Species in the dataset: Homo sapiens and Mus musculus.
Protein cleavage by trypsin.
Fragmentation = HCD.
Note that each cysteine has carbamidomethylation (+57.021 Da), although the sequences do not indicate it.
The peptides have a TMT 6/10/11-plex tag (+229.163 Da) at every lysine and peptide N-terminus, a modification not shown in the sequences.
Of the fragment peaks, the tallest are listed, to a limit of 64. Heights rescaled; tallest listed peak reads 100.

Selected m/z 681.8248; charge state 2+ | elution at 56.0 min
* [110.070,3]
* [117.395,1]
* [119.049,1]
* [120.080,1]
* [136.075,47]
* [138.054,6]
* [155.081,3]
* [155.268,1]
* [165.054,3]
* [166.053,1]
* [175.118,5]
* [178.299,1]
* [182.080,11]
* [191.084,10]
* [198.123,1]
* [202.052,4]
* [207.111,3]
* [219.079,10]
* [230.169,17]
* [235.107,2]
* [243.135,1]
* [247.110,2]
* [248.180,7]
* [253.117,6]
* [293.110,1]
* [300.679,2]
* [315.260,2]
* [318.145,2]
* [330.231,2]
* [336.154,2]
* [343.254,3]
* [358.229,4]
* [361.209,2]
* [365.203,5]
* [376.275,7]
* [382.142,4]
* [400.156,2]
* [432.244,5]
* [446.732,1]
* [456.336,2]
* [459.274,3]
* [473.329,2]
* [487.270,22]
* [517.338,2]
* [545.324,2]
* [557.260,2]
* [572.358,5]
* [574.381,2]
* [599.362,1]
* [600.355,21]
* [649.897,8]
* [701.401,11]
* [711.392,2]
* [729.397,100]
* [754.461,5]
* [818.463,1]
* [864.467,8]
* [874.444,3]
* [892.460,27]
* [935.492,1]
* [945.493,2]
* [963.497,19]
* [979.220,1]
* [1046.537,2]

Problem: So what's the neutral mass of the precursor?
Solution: By the relation M = (m/z − 1.00728) × 2, M is 1361.635 Da.

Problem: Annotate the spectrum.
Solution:
m/z 182.080: y1 +Y
m/z 253.117: y2 +A
m/z 400.156: y3 +M[+15.9949]
m/z 358.229: b2 +GA
m/z 487.270: b3 +E
m/z 600.355: b4 +I
m/z 729.397: b5 +E
m/z 892.460: b6 +Y
m/z 963.497: b7 +A
m/z 235.107: y2-H2O
m/z 336.154: y3-CH4SO
m/z 382.142: y3-H2O
m/z 711.392: b5-H2O
m/z 874.444: b6-H2O
m/z 945.493: b7-H2O
m/z 1046.537: b8-CH4SO
m/z 330.231: a2
m/z 459.274: a3
m/z 572.358: a4
m/z 701.401: a5
m/z 864.467: a6
m/z 191.084: AM[+15.9949]-CO internal
m/z 219.079: AM[+15.9949] internal
m/z 243.135: EI internal
m/z 293.110: EY internal
m/z 136.075: imm. Y
m/z 230.169: cleaved tag

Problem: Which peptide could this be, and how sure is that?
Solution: GAEIEYAM[+15.9949]AY (prob. 0.99)

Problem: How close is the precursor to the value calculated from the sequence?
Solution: The m/z calculates to 681.8261, so the error is -1.9 ppm.

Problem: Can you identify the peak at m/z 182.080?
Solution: The ion observed at m/z 182.080 is y1. It represents the last residue (Y), charge 1+.

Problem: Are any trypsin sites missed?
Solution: Zero missed sites.